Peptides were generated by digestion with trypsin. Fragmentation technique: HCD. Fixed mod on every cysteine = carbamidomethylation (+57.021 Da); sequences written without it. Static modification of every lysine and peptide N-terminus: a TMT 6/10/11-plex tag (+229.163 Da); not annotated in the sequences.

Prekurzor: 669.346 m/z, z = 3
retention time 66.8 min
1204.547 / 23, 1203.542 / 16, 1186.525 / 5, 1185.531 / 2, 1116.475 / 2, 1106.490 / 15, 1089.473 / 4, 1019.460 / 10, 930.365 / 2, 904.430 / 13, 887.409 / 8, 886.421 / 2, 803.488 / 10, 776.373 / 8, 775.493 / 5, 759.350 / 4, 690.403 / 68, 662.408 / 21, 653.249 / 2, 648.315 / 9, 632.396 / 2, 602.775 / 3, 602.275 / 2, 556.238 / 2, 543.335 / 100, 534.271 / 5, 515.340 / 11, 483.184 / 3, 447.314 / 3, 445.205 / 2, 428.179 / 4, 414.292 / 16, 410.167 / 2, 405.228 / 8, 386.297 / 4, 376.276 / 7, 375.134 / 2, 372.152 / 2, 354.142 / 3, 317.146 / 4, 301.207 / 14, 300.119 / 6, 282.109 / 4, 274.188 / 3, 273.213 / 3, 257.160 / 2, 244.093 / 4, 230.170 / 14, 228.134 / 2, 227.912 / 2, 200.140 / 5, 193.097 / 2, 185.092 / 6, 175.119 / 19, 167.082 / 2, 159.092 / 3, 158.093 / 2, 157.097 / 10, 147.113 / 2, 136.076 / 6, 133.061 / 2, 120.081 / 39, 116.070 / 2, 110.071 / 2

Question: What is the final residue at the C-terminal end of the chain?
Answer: Arginine, symbol R.

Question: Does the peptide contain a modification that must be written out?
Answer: Modifications to report: none.

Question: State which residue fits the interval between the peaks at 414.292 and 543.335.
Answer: gap=129.043; residue=glutamate (E); residue mass=129.043

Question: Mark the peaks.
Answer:
mz,ion
120.081,imm F
157.097,int PS-CO
158.093,y_1-NH3
167.082,int PS-H2O
175.119,y_1
185.092,int PS
230.170,intact tag
244.093,int DQ
257.160,y_2-NH3
273.213,a_1
274.188,y_2
282.109,int PSD-H2O
300.119,int PSD
301.207,b_1
372.152,int DQQ
375.134,int NEM
386.297,a_2
405.228,y_3
414.292,b_2
428.179,int PSDQ
515.340,a_3
534.271,y_4
543.335,b_3
556.238,int PSDQQ
602.275,y_10^2
602.775,y_10^2 isotope
648.315,y_5
662.408,a_4
690.403,b_4
759.350,y_6-NH3
775.493,a_5
776.373,y_6
803.488,b_5
886.421,y_7-H2O
887.409,y_7-NH3
904.430,y_7
1019.460,y_8
1089.473,y_9-NH3
1106.490,y_9
1185.531,y_10-H2O
1186.525,y_10-NH3
1203.542,y_10
1204.547,y_10 isotope

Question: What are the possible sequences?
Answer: ALEFIPSDQQNEMVR
Certainty: high

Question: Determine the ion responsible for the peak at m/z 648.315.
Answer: The ion observed at m/z 648.315 is y_5. It represents the last 5 residues (NEMVR), charge 1+.

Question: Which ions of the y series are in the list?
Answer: y1, y2, y3, y4, y5, y6, y7, y8, y9 and y10.

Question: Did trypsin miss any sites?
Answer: Missed cleavages: none.